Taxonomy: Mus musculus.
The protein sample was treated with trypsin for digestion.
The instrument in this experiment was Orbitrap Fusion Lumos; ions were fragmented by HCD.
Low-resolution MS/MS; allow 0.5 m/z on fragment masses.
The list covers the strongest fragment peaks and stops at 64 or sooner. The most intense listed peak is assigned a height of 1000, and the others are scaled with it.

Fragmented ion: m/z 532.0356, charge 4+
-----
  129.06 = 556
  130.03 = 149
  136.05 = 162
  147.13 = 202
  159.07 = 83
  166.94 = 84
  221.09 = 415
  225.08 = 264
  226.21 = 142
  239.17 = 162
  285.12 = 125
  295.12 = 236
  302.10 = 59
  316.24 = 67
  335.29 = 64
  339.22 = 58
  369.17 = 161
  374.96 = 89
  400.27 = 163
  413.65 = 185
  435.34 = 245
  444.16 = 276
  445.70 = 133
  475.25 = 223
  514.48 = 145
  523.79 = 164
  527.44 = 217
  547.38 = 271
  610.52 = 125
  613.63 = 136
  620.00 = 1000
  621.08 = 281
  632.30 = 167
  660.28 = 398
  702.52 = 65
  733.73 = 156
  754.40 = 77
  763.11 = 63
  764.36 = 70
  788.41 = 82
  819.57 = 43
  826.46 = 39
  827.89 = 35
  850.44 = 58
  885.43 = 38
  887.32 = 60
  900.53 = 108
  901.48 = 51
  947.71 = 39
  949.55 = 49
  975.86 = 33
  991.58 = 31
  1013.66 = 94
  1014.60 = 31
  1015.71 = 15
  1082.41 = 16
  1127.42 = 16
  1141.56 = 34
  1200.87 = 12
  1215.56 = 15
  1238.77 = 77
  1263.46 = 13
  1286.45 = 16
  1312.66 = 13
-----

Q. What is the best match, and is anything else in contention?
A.
  HFDFLKVPQIHWELSTK | very high

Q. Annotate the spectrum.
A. 129.06 is y1-H2O, 147.13 is y1, 159.07 is immonium W, 225.08 is y4++, 285.12 is b2, 335.29 is y3, 400.27 is b3, 413.65 is y10+++, 444.16 is b7++, 547.38 is b4, 613.63 is b10++, 620.00 is y10++, 632.30 is a5, 660.28 is b5, 733.73 is y12++, 788.41 is b6, 900.53 is y7, 901.48 is y7 iso1, 1013.66 is y8, 1014.60 is y8 iso1, 1141.56 is y9, 1238.77 is y10

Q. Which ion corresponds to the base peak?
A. The peak at m/z 620.00 is y10++: the last 10 residues (PQIHWELSTK), charge 2+.